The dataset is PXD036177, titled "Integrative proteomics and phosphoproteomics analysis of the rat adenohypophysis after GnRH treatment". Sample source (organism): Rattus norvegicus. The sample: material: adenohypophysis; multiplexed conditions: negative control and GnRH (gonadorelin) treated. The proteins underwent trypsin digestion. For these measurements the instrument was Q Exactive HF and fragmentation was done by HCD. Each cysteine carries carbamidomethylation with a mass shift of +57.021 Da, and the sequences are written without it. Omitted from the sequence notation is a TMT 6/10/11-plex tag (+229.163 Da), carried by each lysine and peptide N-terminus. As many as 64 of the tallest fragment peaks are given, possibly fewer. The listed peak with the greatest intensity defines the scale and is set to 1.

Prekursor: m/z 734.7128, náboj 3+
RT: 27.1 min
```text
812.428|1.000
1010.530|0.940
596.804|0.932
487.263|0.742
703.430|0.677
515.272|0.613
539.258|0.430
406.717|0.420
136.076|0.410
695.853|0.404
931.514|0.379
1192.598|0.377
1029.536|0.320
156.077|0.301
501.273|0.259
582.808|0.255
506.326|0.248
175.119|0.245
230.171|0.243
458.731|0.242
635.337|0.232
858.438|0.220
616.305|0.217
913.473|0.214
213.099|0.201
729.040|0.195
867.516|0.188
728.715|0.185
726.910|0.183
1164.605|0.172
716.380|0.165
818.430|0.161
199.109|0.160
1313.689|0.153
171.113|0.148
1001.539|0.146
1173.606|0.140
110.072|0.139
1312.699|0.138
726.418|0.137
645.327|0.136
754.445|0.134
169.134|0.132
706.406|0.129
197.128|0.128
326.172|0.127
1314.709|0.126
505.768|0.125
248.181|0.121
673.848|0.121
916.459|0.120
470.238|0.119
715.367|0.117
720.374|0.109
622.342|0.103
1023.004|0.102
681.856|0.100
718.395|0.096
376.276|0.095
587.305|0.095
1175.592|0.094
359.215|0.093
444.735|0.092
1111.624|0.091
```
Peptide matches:
1. DRPCSAIYPTPVEPSQR (secure, 99%)
Mods: only the fixed ones
Calculated mass: 2201.1102 Da
Mass error: +2.9 ppm
Share of listed intensity explained: 62%
Cleavages seen: 9 of 16
From protein: Dedicator of cytokinesis protein 4 (Dock4, A0A8I5ZNR8)
Residues: 1729-1745
Species: Rattus norvegicus
Precursor neutral mass: 2201.117 Da
Residues the ladder does not order: D1-A6, P14-Q16
Fragment assignments: Y immonium 136.08 | internal PV-CO 169.13 | internal PT-CO 171.11 | y1+ 175.12 | internal PV 197.13 | internal PT 199.11 | intact tag 230.17 | internal PVE 326.17 | y7++ 406.72 | b6++ 458.73 | y4-NH3+ 470.24 | y4+ 487.26 | y9++ 505.77 | b7++ 515.27 | y10++ 587.31 | b8++ 596.80 | y5+ 616.31 | b9++ 645.33 | b10++ 695.85 | y6+ 715.37 | precursor-H2O+++ 728.72 | precursor-NH3+++ 729.04 | y7+ 812.43 | b13++ 858.44 | y8+ 913.47 | b6+ 916.46 | a7+ 1001.54 | y9+ 1010.53 | b7+ 1029.54 | a8+ 1164.61 | b8+ 1192.60